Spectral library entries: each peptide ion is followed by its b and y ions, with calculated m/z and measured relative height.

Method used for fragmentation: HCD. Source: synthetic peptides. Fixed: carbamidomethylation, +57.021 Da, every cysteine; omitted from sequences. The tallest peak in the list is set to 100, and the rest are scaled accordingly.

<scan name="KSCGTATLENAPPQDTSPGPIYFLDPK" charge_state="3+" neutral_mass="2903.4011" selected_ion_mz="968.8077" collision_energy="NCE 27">
<mzs>147.113 244.166 310.176 359.193 410.205 433.186 472.277 531.748 534.234 567.266 573.813 605.271 615.793 617.329 619.345 706.319 782.408 785.862 819.403 837.922 886.449 921.967 948.445 992.545 1043.510 1049.567 1062.488 1133.526 1146.619 1230.578 1233.651 1334.699 1449.726 1674.837 1758.796 1771.890</mzs>
<intensities>6 68 2 6 2 2 3 4 2 11 14 7 3 2 8 6 7 2 11 4 100 4 10 5 3 6 10 71 48 5 12 9 4 8 2 5</intensities>
<ion>"y(1)" "y(2)" "y(5)++" "y(3)" "b(8)++" "b(4)" "y(4)" "b(10)++" "b(5)" "b(11)++" "y(10)++" "b(6)" "b(12)++" "y(11)++" "y(5)" "b(7)" "y(6)" "b(15)++" "b(8)" "y(15)++" "y(16)++" "y(17)++" "b(9)" "y(8)" "y(19)++" "y(9)" "b(10)" "b(11)" "y(10)" "b(12)" "y(11)" "y(12)" "y(13)" "y(15)" "b(17)" "y(16)"</ion>
</scan>

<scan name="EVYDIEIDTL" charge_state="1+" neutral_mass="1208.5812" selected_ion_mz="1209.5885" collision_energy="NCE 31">
<mzs>229.118 233.150 392.182 507.209 620.293 749.335 862.419</mzs>
<intensities>58 7 32 100 37 43 5</intensities>
<ion>"b(2)" "y(2)" "b(3)" "b(4)" "b(5)" "b(6)" "b(7)"</ion>
</scan>

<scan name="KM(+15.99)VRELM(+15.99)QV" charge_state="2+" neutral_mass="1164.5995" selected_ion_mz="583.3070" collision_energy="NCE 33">
<mzs>118.086 246.145 276.138 387.221 393.180 460.738 524.768 531.307 660.350 773.434 791.408 890.476 920.469 1037.512 1048.528</mzs>
<intensities>16 50 12 22 24 76 90 10 20 64 28 72 100 50 10</intensities>
<ion>"y(1)" "y(2)" "b(2)" "b(6)++" "y(3)" "b(7)++" "b(8)++" "b(4)" "b(5)" "b(6)" "y(6)" "y(7)" "b(7)" "y(8)" "b(8)"</ion>
</scan>

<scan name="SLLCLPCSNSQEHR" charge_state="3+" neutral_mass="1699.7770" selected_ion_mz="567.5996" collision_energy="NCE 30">
<mzs>175.119 201.123 312.178 314.207 441.220 474.238 509.212 557.738 569.279 587.322 614.280 656.311 694.296 750.838 770.354 857.386 1017.417 1114.469 1227.553</mzs>
<intensities>7 31 7 5 4 3 6 100 3 1 25 5 15 17 5 10 6 39 1</intensities>
<ion>"y(1)" "b(2)" "y(2)" "b(3)" "y(3)" "b(4)" "y(8)++" "y(9)++" "y(4)" "b(5)" "y(10)++" "y(5)" "y(11)++" "y(12)++" "y(6)" "y(7)" "y(8)" "y(9)" "y(10)"</ion>
</scan>

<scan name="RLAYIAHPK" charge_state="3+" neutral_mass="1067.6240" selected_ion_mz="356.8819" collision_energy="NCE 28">
<mzs>147.113 191.116 226.634 244.166 270.192 283.176 341.230 381.224 452.262 504.293 565.346 617.377 688.414 728.409</mzs>
<intensities>10 2 3 85 17 4 94 29 53 100 22 9 11 3</intensities>
<ion>"y(1)" "y(3)++" "y(4)++" "y(2)" "b(2)" "y(5)++" "b(3)" "y(3)" "y(4)" "b(4)" "y(5)" "b(5)" "b(6)" "y(6)"</ion>
</scan>

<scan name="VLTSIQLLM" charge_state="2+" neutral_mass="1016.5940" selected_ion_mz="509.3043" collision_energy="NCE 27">
<mzs>150.058 213.160 263.142 514.324 642.382 755.466</mzs>
<intensities>100 20 38 14 42 60</intensities>
<ion>"y(1)" "b(2)" "y(2)" "b(5)" "b(6)" "b(7)"</ion>
</scan>

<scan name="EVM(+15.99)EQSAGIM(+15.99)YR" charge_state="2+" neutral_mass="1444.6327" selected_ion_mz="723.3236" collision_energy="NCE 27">
<mzs>175.119 229.118 338.182 376.154 471.229 485.218 505.196 598.302 609.268 633.255 655.323 658.802 720.287 726.360 791.324 813.392 848.345 941.451 961.430 1070.494 1217.529</mzs>
<intensities>8 8 15 18 2 39 7 9 31 5 67 3 4 50 2 100 3 42 2 42 11</intensities>
<ion>"y(1)" "b(2)" "y(2)" "b(3)" "y(8)++" "y(3)" "b(4)" "y(4)" "y(10)++" "b(5)" "y(5)" "y(11)++" "b(6)" "y(6)" "b(7)" "y(7)" "b(8)" "y(8)" "b(9)" "y(9)" "y(10)"</ion>
</scan>

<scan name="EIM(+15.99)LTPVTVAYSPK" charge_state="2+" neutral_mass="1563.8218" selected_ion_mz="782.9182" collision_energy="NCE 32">
<mzs>147.113 243.134 244.166 331.198 390.169 481.271 494.261 503.253 531.795 565.298 604.301 664.366 701.354 765.414 864.483 961.535 1062.583 1175.667 1322.702</mzs>
<intensities>1 5 10 13 22 2 7 5 2 10 4 4 3 11 2 100 26 15 3</intensities>
<ion>"y(1)" "b(2)" "y(2)" "y(3)" "b(3)" "y(9)++" "y(4)" "b(4)" "y(10)++" "y(5)" "b(5)" "y(6)" "b(6)" "y(7)" "y(8)" "y(9)" "y(10)" "y(11)" "y(12)"</ion>
</scan>

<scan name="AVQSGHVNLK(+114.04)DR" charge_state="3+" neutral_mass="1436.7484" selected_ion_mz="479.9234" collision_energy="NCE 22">
<mzs>171.113 290.146 299.171 386.203 498.273 526.783 532.284 570.299 634.329 645.368 683.863 759.411 858.479</mzs>
<intensities>20 1 5 1 2 8 2 42 100 1 4 4 2</intensities>
<ion>"b(2)" "y(2)" "b(3)" "b(4)" "y(7)++" "y(8)++" "y(3)" "y(9)++" "y(10)++" "y(4)" "y(11)++" "y(5)" "y(6)"</ion>
</scan>

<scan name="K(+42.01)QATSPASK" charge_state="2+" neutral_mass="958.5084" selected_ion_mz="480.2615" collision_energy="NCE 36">
<mzs>147.113 234.145 299.171 370.208 402.235 471.256 489.267 590.314 661.352 789.410</mzs>
<intensities>43 51 50 10 100 7 24 12 93 10</intensities>
<ion>"y(1)" "y(2)" "b(2)" "b(3)" "y(4)" "b(4)" "y(5)" "y(6)" "y(7)" "y(8)"</ion>
</scan>